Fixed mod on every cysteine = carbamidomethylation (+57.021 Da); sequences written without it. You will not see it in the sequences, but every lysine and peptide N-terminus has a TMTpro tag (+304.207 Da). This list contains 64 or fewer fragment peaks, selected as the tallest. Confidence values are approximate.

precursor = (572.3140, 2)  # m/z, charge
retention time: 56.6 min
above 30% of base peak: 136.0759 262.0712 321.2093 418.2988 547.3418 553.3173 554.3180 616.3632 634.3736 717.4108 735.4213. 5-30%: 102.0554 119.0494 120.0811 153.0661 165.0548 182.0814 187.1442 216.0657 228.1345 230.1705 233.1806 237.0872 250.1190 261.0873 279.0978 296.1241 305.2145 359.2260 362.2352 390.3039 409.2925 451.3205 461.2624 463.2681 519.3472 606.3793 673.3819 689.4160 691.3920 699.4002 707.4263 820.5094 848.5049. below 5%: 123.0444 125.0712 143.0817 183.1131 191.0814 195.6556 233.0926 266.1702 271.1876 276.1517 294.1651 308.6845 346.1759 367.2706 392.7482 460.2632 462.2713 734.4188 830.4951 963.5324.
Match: LESTLNY
Conf.: 0.99
Lower-ranked matches: -
PTMs: only the fixed ones | Molecular formula: C45[13C]7H83N9[15N]2O17 | Calculated mass: 1142.6144 Da | Error: -0.8 ppm | Matched intensity: 49% | Backbone bonds with an ion: 6 of 6 | Protein's organism: Homo sapiens | Measured neutral mass: 1142.613 Da | Residues whose order the peaks leave open: none
Explained peaks:
  182.0814 y(1)+
  296.1241 y(2)+
  418.2988 b(1)+
  547.3418 b(2)+
  634.3736 b(3)+
  735.4213 b(4)+
  848.5049 b(5)+
  279.0978 y(2)-NH3+
  616.3632 b(3)-H2O+
  717.4108 b(4)-H2O+
  830.4951 b(5)-H2O+
  390.3039 a(1)+
  519.3472 a(2)+
  606.3793 a(3)+
  707.4263 a(4)+
  820.5094 a(5)+
  228.1345 int(LN)
  102.0554 imm. E
  136.0759 imm. Y
  305.2145 whole tag

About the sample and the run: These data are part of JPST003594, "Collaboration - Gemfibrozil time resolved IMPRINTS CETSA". Species of origin: Homo sapiens. Experimental condition: strain: PC3; fraction: 7. Cleaved with trypsin. Data were collected with HCD fragmentation on Q Exactive.